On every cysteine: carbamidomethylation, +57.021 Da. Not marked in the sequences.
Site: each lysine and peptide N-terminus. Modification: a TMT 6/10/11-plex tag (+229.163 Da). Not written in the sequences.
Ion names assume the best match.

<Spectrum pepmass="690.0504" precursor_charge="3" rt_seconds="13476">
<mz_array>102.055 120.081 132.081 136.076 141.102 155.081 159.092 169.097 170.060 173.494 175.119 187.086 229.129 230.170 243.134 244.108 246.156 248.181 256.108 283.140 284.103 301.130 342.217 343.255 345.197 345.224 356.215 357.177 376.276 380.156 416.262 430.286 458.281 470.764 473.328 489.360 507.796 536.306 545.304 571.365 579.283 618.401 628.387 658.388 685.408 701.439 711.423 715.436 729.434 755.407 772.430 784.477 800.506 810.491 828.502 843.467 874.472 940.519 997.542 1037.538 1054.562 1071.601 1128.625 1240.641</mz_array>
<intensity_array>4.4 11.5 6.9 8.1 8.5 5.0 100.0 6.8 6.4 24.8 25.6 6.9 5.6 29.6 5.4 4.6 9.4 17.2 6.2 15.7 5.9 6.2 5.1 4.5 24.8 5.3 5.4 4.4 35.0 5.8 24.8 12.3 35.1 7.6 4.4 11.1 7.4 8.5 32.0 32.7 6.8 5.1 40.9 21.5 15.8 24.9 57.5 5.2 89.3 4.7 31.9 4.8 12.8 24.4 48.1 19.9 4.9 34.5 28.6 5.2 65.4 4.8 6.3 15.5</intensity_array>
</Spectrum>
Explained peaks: 175.119: y1; 246.156: y2; 345.224: y3; 416.262: y4; 545.304: y5; 658.388: y6; 772.430: y7; 843.467: y8; 940.519: y9; 470.764: y9++; 997.542: y10; 1054.562: y11; 1240.641: y12; 345.197: b1; 458.281: b2; 571.365: b3; 628.387: b4; 729.434: b5; 828.502: b6; 1071.601: b8; 1128.625: b9; 229.129: y2-NH3; 755.407: y7-NH3; 1037.538: y11-NH3; 711.423: b5-H2O; 810.491: b6-H2O; 430.286: a2; 701.439: a5; 800.506: a6; 141.102: internal PA-CO; 155.081: internal GP; 169.097: internal PA; 243.134: internal LE; 244.108: internal WG; 283.140: internal PAN; 301.130: internal WGG; 357.177: internal NLE; 102.055: imm E; 159.092: imm W; 230.170: intact tag
Rank 1: DLLGTVWGGPANLEAVAR (very strong)
Monoisotopic mass: 2067.1316 Da
Error: -1.1 ppm
Cleavages seen: 17 of 17
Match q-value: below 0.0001
From protein: Ethylmalonyl-CoA decarboxylase (ECHDC1, A0A4X1UC77)
Position in protein: 283-300

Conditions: This sample is of Sus scrofa domesticus origin. Sample details: strain: Large White; material: myocardial tissue. Proteolytic enzyme: trypsin. Spectra were acquired by HCD fragmentation; the instrument was Orbitrap Fusion.